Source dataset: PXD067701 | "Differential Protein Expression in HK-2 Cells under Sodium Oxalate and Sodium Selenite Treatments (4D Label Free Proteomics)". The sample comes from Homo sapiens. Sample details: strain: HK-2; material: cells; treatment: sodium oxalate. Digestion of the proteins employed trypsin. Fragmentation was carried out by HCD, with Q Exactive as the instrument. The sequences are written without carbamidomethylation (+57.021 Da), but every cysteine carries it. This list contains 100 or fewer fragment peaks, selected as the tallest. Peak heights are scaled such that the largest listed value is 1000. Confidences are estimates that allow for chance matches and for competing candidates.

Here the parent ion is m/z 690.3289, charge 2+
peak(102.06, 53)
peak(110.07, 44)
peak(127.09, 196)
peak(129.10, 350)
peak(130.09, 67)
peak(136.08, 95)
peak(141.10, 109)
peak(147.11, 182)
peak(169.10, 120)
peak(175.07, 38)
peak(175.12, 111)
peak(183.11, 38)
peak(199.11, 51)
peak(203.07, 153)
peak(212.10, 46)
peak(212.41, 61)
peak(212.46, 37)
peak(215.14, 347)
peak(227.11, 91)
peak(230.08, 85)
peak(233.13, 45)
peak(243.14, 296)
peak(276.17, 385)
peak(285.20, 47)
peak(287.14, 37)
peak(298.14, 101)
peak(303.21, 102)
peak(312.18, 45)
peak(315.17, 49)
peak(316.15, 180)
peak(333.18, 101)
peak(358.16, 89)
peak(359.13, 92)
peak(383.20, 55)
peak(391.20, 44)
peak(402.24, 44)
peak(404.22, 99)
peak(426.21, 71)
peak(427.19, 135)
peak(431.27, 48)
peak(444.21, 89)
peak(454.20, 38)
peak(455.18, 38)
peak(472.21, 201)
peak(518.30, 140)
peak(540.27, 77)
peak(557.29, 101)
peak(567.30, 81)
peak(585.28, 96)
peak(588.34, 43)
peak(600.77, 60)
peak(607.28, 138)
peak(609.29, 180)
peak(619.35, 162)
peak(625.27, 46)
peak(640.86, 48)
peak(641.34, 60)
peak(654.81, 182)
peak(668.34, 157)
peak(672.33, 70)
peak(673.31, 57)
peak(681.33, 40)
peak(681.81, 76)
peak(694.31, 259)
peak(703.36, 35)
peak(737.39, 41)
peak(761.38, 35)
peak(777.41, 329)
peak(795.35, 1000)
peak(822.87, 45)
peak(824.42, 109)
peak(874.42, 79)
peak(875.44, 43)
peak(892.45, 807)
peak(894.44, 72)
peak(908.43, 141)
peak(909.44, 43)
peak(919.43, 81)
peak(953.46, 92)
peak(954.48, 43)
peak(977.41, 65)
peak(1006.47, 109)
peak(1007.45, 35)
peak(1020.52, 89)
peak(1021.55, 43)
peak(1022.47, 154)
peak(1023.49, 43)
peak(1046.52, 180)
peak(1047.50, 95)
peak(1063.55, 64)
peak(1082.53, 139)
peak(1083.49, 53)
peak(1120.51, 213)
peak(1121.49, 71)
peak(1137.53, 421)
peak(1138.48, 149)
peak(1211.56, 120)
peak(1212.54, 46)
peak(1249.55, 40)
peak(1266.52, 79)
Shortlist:
1. APEEESAYVAGEK	99%
PTMs: none | Error: +13.0 ppm | Matched intensity: 19% | Bond coverage: 9 of 12 | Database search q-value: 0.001 | Protein match: NSFL1 cofactor p47 (NSFL1C, Q9UNZ2) | Position in protein: 160-172 | Taxon: Homo sapiens | Residues whose order the peaks leave open: A7-V9, G11-E12
Peak annotations: {"immonium E": 102.06, "y1-H2O": 129.10, "y1-NH3": 130.09, "immonium Y": 136.08, "a2": 141.10, "y1": 147.11, "b2": 169.10, "b3": 298.14, "y3-H2O": 315.17, "y3-NH3": 316.15, "y3": 333.18, "y4": 404.22, "b4": 427.19, "y12^2": 654.81, "parent-H2O^2": 681.33, "parent-NH3^2": 681.81, "y7": 737.39, "y8": 824.42, "y9": 953.46, "y11": 1211.56}